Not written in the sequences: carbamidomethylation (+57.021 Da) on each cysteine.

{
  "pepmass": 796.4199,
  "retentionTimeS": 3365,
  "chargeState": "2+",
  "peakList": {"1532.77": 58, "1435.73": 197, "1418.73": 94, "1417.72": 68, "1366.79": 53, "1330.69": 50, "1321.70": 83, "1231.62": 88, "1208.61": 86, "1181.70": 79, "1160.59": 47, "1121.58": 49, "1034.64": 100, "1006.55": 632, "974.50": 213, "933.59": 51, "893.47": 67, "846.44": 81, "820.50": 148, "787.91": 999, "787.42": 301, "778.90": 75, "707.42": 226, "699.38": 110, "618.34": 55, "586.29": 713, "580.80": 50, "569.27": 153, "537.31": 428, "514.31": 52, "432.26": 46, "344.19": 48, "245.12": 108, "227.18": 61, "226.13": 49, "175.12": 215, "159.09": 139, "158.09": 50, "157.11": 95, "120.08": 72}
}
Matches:
- RNLSDLFQWAVSR, probability 0.99
Mods: none
Molecular formula: C71H110N22O20
Calculated monoisotopic mass: 1590.8267 Da
Mass error: -0.9 ppm
Explained intensity: 78%
Bonds covered: 12 of 12
Source protein: Carbohydrate sulfotransferase 6 (CHST6, Q9GZX3)
Position in protein: 115-127
Order not shown by the fragments: none
What each peak is:
175.12,y1
432.26,y4
618.34,y5
893.47,y7
1006.55,y8
1121.58,y9
1208.61,y10
1321.70,y11
1435.73,y12
586.29,b5
699.38,b6
846.44,b7
974.50,b8
1160.59,b9
580.80,b9++
1231.62,b10
1330.69,b11
1417.72,b12
157.11,y1-H2O
158.09,y1-NH3
245.12,y2-NH3
344.19,y3-NH3
569.27,b5-NH3
787.42,p-H2O++
787.91,p-NH3++
120.08,imm. F
159.09,imm. W
1418.73,b12 isotope

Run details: The sample under study is from Homo sapiens. Peptides were generated by digestion with trypsin. Which fragmentation method? HCD.